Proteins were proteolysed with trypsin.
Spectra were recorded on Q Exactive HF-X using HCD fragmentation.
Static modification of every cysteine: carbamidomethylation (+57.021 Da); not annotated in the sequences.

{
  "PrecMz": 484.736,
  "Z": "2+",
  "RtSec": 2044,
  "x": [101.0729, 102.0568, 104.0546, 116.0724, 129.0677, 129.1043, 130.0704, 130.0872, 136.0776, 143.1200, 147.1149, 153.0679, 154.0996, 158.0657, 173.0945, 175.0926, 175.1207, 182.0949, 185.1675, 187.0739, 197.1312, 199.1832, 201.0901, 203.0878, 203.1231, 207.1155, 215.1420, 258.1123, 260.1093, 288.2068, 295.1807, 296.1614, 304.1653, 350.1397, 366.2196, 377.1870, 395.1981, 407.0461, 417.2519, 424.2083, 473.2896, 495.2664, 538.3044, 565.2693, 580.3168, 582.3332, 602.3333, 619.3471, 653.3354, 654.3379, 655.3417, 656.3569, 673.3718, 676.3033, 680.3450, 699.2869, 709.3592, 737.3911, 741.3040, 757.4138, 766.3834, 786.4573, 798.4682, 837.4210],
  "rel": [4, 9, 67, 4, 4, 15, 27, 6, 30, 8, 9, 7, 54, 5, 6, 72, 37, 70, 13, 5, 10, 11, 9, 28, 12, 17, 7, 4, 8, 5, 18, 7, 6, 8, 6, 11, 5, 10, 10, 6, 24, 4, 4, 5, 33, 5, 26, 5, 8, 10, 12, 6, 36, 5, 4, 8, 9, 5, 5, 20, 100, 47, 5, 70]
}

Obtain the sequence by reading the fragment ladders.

The precursor has m/z 484.736 and charge 2+, which gives a neutral mass of 967.457 Da.

In the y series, reading runs from the C-terminus and begins at water plus a proton (19.018):
y1 175.1207: +156.1029 = R
y2 304.1653: +129.0446 = E
y3 417.2519: +113.0866 = L/I
y4 580.3168: +163.0649 = Y
y5 709.3592: +129.0424 = E
y6 766.3834: +57.0242 = G
y7 837.4210: +71.0376 = A
Delta mass, final y ion to intact peptide (MH+): 131.04 = M

We read the b series from the N-terminus, starting from a proton (1.007):
b2 203.0878: +202.0805 = a gap that may be A + M, or T + T (this step gives no order)
b3 260.1093: +57.0215 = G

Matched peptide: MAGEYLER. Calculated mass: 967.443 Da. The ladders do not distinguish L from I.

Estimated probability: 99%
Peak labels:
- int(AG-CO), 101.0729
- Imm-E, 102.0568
- Imm-M, 104.0546
- int(AG), 129.0677
- Imm-Y, 136.0776
- a2, 175.0926
- y1, 175.1207
- int(GE), 187.0739
- b2, 203.0878
- int(AGE), 258.1123
- b3, 260.1093
- y2, 304.1653
- int(GEY), 350.1397
- y3, 417.2519
- y4, 580.3168
- y5, 709.3592
- y6, 766.3834
- y7, 837.4210